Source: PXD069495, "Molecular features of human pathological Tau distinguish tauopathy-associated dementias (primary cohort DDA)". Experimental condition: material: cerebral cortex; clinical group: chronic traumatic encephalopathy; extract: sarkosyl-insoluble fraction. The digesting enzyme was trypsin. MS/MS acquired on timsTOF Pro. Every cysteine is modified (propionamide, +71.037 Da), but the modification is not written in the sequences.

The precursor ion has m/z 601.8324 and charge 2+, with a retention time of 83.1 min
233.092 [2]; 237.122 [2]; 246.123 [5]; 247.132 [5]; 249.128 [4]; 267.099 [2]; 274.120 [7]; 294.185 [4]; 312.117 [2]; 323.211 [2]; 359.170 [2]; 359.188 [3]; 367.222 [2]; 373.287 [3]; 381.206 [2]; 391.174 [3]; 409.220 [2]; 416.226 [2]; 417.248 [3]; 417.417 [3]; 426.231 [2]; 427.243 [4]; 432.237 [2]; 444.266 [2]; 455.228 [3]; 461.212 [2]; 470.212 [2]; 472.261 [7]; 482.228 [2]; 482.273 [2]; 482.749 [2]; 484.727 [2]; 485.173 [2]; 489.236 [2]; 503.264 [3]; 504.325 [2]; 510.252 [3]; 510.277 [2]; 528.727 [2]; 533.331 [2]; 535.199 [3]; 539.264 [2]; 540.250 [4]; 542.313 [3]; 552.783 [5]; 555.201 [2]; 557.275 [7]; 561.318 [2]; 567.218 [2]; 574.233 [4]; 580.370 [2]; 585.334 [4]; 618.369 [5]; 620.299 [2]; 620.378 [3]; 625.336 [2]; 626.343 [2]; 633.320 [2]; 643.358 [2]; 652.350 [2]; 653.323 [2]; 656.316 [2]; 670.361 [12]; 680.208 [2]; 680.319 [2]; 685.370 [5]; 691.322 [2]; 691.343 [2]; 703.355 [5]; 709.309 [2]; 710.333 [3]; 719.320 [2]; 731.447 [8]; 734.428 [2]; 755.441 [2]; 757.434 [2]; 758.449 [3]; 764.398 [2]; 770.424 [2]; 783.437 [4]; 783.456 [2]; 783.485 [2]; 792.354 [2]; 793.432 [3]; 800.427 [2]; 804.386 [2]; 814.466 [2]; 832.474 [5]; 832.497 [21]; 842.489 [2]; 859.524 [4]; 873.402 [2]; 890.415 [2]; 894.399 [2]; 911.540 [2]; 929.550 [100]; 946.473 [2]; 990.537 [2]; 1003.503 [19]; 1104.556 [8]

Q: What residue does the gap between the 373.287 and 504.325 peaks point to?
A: The gap is 131.038, which matches methionine (M), residue mass 131.040.

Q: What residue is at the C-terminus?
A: It is lysine (K).

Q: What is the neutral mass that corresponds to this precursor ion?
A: It comes to 1201.650 Da, via (m/z − 1.00728) × 2.

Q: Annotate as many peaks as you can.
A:
a2: 246.12
b2: 274.12
y3: 373.29
internal-LNML: 472.26
y4: 504.33
internal-PTLNM: 557.28
y5: 618.37
internal-PTLNML: 670.36
y6: 731.45
y7: 832.50
y8-H2O: 911.54
y8: 929.55

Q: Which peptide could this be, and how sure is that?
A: SWPTLNMLIK
Confidence: 99%

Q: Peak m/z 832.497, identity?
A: It is y7 at m/z 832.497: the last 7 residues (TLNMLIK), charge 1+.

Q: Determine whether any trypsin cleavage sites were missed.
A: No, none.

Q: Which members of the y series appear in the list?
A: y3, y4, y5, y6, y7 and y8.